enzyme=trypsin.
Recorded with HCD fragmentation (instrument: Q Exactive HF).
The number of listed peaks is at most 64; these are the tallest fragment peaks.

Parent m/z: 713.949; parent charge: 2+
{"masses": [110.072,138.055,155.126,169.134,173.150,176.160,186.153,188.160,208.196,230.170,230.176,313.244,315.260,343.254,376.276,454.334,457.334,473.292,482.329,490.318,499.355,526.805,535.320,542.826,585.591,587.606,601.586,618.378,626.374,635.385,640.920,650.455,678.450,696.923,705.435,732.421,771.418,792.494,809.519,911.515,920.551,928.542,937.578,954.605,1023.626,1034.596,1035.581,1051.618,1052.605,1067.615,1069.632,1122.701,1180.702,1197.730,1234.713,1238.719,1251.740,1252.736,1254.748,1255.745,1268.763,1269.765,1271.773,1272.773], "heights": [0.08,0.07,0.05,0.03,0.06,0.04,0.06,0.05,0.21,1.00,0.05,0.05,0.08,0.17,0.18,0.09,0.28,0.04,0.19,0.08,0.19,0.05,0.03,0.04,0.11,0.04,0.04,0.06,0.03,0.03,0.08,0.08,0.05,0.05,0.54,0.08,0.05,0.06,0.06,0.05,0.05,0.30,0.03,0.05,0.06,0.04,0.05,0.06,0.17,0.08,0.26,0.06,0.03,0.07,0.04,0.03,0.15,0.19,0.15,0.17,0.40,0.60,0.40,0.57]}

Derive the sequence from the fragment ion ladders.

The precursor has m/z 713.949 and charge 2+, which gives a neutral mass of 1425.883 Da.

y ladder, read from the C-terminal end, beginning with water plus a proton (19.018):
y1 376.276: +357.258 = K(+229.16)
y2 490.318: +114.042 = N
y3 618.378: +128.060 = Q
y4 732.421: +114.043 = N
y6 928.542: +196.121 = a gap consistent with P + V
Mass difference, last y ion to MH+: 498.35 = a gap consistent with L/I + R, after taking off the terminal +229.16

b series, read from the N-terminus, beginning at a proton (1.007):
b1 343.254: +342.247 = L/I with the terminal +229.16
b2 499.355: +156.101 = R
b ion 809.519: +310.164 = a stretch of undetermined residues
b ion 937.578: +128.059 = Q
b ion 1051.618: +114.040 = N
MH+ - H2O - last b ion: 357.26 = K(+229.16)

Combined: [TMT6plex]-LR{196.121}NQNK[TMT6plex]. These steps give only the mass of each gap. Mass does not tell L from I, so L stands for either.

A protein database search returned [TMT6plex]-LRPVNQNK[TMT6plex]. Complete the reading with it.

Gap 196.121 -> PV (196.121)
The peptide's calculated mass is 1425.882 Da.

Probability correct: 0.99
Assigned peaks:
intact tag 230.170
precursor-17(2+) 705.435
y6 928.542
b2 499.355
b2-17 482.329
y1 376.276
b1 343.254
a1 315.260
y2 490.318
y7-17 1067.615
y4 732.421
b5 809.519
b5-17 792.494
b7 1051.618
a7 1023.626
y3 618.378
b4-17 678.450
y6-17 911.515
b6-17 920.551
y2-17 473.292
y7(2+) 542.826
b7-17 1034.596
b6 937.578